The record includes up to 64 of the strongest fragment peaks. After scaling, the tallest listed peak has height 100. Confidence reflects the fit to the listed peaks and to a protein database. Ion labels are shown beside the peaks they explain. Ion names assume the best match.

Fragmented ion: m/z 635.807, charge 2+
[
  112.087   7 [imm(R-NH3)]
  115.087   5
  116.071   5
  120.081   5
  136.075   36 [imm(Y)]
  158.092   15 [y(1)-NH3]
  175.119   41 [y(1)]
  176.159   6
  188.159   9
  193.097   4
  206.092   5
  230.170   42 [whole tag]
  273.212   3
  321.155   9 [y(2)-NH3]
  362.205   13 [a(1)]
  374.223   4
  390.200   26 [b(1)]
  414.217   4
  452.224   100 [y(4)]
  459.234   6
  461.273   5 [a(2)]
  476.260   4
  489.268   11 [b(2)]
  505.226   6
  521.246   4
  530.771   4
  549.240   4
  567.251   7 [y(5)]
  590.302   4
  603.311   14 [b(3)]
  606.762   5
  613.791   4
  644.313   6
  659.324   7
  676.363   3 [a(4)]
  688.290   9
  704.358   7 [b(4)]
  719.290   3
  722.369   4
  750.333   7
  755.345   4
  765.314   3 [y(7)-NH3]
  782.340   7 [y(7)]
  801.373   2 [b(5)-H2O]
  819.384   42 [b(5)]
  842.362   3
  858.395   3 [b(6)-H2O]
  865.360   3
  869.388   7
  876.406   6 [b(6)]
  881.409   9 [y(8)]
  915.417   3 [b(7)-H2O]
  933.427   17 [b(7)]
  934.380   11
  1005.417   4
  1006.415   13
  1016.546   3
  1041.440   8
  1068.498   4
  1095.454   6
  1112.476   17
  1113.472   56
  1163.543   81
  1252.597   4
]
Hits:
#1 (+229.16)-C(+57.02)VNTN(+0.98)GGYR [99%]
Intensity explained: 55%; Bond coverage: 8 of 8; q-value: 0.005; Protein: Uncharacterized protein (NEMVEDRAFT_v1g11770, A7SBY8); Precursor neutral mass: 1269.599 Da

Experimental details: The biological source of the sample is Nematostella vectensis. Digestion was done with trypsin. Instrument for these spectra: Q Exactive.